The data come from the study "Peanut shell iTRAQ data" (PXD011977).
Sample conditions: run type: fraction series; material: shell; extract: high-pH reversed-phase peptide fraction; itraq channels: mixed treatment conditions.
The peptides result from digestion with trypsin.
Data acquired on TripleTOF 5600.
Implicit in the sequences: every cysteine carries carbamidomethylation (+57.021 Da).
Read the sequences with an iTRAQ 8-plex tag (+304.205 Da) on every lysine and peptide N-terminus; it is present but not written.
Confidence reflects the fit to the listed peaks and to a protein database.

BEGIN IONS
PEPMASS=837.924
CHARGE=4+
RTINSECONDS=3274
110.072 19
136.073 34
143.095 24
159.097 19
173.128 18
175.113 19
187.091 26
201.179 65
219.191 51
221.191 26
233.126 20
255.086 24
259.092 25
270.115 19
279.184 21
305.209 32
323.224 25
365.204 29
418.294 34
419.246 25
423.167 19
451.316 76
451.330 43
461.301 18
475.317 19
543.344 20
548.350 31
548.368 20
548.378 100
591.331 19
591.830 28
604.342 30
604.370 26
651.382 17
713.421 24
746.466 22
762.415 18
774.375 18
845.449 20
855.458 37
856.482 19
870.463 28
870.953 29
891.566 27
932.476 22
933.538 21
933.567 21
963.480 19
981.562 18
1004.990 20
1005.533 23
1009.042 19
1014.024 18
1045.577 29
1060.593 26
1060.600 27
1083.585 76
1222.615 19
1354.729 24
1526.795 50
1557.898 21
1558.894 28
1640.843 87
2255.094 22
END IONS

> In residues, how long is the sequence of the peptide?
Residue count: 23.

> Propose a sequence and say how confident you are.
RVWWQFFGDNVGETVEIGNFDPK
Probability: 99%

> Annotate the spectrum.
451.32 (y1) | 548.37 (y2) | 746.47 (b3) | 1060.60 (b5) | 604.34 (b6^2) | 1354.73 (b7) | 1526.80 (b9) | 1640.84 (b10) | 870.46 (b11^2) | 963.48 (b13^2) | 1014.02 (b14^2) | 2255.09 (b16) | 1004.99 (b14-H2O^2)

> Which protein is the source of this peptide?
monodehydroascorbate reductase (NADH) (Ahy_B03g064228, A0A444ZZ66), residues 410 to 432.